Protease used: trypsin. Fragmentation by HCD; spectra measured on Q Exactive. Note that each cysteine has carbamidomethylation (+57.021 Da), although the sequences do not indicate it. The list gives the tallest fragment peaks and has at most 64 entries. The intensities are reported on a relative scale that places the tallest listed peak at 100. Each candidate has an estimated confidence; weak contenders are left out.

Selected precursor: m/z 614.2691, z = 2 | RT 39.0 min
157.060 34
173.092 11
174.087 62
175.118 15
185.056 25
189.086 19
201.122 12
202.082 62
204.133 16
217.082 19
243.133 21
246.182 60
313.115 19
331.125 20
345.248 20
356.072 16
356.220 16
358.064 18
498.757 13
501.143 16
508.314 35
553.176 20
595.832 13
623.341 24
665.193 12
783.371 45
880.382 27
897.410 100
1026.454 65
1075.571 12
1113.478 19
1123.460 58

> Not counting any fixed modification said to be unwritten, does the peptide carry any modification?
No, none to report.

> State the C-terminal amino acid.
Lysine (K)

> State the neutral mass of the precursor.
Take the m/z, subtract 1.00728, multiply what remains by 2, and you get 1226.524 Da.

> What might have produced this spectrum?
NSENCDYVVK (almost certain)

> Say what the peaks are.
* 174.087 = a2
* 185.056 = b2-NH3
* 189.086 = SE-CO internal
* 202.082 = b2
* 217.082 = SE internal
* 246.182 = y2
* 313.115 = b3-H2O
* 331.125 = b3
* 345.248 = y3
* 508.314 = y4
* 623.341 = y5
* 783.371 = y6
* 880.382 = y7-NH3
* 897.410 = y7
* 1026.454 = y8
* 1113.478 = y9

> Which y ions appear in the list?
y2, y3, y4, y5, y6, y7, y8 and y9.

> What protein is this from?
Uncharacterized protein aq_243 (aq_243, O66606), residues 139 to 148.

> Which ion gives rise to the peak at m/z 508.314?
It is y4 at m/z 508.314: the last 4 residues (YVVK), charge 1+.